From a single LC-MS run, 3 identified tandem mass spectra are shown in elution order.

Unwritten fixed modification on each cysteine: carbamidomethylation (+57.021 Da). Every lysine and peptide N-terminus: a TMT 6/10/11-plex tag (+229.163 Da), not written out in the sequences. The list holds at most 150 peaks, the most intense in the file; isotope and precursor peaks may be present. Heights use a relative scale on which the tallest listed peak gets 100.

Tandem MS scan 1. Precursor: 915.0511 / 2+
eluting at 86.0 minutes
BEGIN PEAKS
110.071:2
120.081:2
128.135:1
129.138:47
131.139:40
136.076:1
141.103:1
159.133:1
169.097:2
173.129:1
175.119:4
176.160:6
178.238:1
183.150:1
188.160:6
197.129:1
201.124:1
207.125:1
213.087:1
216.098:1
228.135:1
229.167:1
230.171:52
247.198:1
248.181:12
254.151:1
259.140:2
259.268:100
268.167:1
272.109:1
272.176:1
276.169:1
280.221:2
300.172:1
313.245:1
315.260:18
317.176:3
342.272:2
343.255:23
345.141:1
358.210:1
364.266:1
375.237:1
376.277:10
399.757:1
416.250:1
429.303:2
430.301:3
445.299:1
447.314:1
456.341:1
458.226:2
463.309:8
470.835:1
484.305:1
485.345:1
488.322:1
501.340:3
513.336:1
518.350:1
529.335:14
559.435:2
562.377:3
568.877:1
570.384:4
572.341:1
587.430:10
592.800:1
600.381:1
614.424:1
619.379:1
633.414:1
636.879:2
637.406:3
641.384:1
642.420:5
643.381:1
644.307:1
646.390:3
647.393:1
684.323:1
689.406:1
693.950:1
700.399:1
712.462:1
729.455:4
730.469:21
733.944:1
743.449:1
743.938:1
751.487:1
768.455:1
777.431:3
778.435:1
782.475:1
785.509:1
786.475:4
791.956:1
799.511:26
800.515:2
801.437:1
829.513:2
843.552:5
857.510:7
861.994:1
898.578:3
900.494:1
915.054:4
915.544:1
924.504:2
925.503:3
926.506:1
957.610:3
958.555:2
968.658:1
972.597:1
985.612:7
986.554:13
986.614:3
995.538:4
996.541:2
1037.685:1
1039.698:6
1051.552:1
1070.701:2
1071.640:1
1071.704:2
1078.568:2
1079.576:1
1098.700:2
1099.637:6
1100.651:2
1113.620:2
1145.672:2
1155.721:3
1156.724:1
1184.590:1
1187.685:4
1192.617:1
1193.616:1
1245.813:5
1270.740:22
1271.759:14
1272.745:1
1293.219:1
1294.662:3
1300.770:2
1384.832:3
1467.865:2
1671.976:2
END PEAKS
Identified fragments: y1+ +K (376.277), y2+ +S (463.309), y3+ +V (562.377), y4+ +A (633.414), y5+ +P (730.469), y6+ +L (843.552), y7+ +E (972.597), y10+ +SGA (1187.685), y11+ +I (1300.770), b1+ +I (343.255), b2+ +W (529.335), b3+ +I (642.420), b4+ +S (729.455), b5+ +G (786.475), b6+ +A (857.510), b7+ +E (986.554), b8+ +L (1099.637), y2-H2O+ (445.299), y5-H2O+ (712.462), a1+ (315.260), a2+ (501.340), a3+ (614.424), a6+ (829.513), a7+ (958.555), a8+ (1071.640), parent++ (915.054), int SGA (216.098), int PAV (268.167), int SGAE (345.141), intact tag (230.171), reporter ion (128.135), reporter ion (129.138), reporter ion (131.139)
Shortlist:
1. IWISGAELPAVSK [0.99]
Modifications: only the fixed ones
Observed mass: 1828.088 Da

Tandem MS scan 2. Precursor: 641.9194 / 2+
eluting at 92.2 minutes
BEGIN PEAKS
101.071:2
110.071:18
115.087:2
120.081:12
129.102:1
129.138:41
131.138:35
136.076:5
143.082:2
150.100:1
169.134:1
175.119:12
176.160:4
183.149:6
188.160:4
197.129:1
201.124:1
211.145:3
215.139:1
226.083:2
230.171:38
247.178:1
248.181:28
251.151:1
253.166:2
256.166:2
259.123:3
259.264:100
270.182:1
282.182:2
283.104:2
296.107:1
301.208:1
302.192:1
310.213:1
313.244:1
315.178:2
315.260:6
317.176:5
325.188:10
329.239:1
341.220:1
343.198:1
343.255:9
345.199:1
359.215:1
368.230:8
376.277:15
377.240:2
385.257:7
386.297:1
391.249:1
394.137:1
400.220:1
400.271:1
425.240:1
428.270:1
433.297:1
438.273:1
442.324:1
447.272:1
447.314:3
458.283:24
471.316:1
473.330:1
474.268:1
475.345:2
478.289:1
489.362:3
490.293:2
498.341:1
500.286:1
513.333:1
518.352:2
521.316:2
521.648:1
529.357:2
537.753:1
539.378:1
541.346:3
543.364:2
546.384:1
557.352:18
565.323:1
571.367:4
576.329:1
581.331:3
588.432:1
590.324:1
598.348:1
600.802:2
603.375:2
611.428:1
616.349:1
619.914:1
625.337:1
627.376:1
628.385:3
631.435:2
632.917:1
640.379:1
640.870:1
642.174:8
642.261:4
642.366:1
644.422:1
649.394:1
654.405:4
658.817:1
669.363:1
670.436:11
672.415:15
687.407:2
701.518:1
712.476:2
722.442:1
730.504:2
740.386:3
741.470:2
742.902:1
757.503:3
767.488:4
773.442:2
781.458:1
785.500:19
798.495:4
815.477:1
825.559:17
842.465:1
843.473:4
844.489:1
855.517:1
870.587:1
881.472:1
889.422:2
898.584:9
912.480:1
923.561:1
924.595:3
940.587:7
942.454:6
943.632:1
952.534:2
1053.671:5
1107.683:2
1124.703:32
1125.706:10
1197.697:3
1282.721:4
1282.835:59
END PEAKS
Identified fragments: y1+ +R (175.119), y3+ +PI (385.257), y4+ +I (498.341), y5+ +L (611.428), y6+ +T (712.476), y7+ +L (825.559), y8+ +D (940.587), b1+ +L (343.255), b2+ +D (458.283), b3+ +L (571.367), b4+ +T (672.415), b5+ +L (785.500), b6+ +I (898.584), y3-NH3+ (368.230), y8-NH3+ (923.561), b4-H2O+ (654.405), b5-H2O+ (767.488), a1+ (315.260), a4+ (644.422), a5+ (757.503), a6+ (870.587), parent-H2O++ (632.917), parent+ (1282.835), intact tag (230.171), reporter ion (129.138), reporter ion (131.138)
Shortlist:
1. LDLTLIPIR [0.99]
Modifications: only the fixed ones
Observed mass: 1281.824 Da

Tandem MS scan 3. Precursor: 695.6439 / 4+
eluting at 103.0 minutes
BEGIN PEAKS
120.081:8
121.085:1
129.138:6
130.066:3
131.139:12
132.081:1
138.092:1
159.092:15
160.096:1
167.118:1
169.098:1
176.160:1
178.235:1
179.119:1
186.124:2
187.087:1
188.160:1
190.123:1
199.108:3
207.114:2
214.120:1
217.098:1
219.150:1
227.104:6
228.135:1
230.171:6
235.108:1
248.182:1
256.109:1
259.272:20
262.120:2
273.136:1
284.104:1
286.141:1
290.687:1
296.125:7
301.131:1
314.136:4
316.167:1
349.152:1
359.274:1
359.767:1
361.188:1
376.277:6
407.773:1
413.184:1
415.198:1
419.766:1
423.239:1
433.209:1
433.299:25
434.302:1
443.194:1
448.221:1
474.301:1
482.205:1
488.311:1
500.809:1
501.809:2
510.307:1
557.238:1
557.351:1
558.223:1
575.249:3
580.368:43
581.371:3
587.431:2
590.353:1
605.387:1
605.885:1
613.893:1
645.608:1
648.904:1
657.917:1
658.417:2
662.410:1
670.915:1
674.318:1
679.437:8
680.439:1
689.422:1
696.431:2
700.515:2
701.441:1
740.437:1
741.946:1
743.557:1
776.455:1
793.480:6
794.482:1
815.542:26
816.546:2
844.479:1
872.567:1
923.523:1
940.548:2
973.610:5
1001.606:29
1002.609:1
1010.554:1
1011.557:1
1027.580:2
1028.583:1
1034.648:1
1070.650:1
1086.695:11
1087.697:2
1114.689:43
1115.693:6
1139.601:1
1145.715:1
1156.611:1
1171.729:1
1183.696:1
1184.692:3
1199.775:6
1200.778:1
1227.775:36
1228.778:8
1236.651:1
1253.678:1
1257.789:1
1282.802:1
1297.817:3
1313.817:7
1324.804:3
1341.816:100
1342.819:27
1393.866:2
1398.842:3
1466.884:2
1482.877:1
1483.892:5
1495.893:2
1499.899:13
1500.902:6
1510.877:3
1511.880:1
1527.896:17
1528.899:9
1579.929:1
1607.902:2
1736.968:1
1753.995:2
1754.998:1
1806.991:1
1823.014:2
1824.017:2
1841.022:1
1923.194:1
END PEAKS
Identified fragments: y1+ +K (376.277), y2+ +G (433.299), y3+ +F (580.368), y3++ (290.687), y4+ +V (679.437), y5+ +N (793.480), y6+ +F (940.548), y7+ +S (1027.580), y9+ +PE (1253.678), b1+ +K (587.431), b2+ +L (700.515), b8++ (670.915), y4-NH3+ (662.410), y5-NH3+ (776.455), y6-NH3+ (923.523), y7-NH3+ (1010.554), y8-NH3+ (1139.601), y9-NH3+ (1236.651), b7-NH3++ (605.387), b12-NH3+ (1823.014), int PES-H2O (296.125), int PES (314.136), int SFN (349.152), int FNV (361.188), int WPE (413.184), int SFNV (448.221), int PESFN (575.249), int PESFNV (674.318), imm(F) (120.081), imm(W) (159.092), intact tag (230.171), reporter ion (129.138), reporter ion (131.139), imm(F) 13C (121.085), imm(W) 13C (160.096), y2+ 13C (434.302), y3+ 13C (581.371), y4+ 13C (680.439), y5+ 13C (794.482), y7-NH3+ 13C (1011.557), y7+ 13C (1028.583), b12-NH3+ 13C (1824.017)
Shortlist:
1. KLNGELINWPESFNVFGK [0.90]
Modifications: only the fixed ones
Observed mass: 2778.546 Da

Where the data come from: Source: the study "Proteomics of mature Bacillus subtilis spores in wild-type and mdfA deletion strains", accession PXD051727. The biological material was derived from Bacillus subtilis PY79. Sample details: strain: PY79; material: mature spores; extract: high pH reversed-phase peptide fraction; fraction: 7. The digestion used trypsin. MS/MS acquired on Orbitrap Fusion.